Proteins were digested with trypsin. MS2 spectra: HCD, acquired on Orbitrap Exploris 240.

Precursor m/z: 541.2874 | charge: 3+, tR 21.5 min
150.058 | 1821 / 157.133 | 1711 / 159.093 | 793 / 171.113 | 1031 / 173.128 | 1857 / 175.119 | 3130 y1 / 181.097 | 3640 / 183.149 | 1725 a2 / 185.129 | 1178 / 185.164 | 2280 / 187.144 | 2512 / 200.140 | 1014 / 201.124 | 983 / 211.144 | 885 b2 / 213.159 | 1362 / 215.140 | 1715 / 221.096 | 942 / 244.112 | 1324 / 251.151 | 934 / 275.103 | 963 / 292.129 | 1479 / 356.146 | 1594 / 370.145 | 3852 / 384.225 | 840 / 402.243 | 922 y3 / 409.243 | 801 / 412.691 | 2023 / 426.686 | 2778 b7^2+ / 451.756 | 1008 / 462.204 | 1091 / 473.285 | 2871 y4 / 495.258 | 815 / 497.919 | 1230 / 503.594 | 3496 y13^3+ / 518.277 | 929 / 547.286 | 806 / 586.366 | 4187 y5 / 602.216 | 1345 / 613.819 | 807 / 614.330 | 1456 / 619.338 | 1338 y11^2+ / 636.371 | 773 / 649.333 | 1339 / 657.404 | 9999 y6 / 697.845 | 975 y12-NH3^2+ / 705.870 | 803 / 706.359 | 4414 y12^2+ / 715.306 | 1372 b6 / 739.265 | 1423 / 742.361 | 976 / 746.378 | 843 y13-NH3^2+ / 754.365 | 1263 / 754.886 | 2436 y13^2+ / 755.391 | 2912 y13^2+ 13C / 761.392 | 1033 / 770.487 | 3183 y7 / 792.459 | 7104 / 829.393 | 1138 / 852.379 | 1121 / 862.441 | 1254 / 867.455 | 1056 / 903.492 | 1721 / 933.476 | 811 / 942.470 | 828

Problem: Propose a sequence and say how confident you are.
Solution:
1) LPC(+71.04)SENHLALALNR (secure)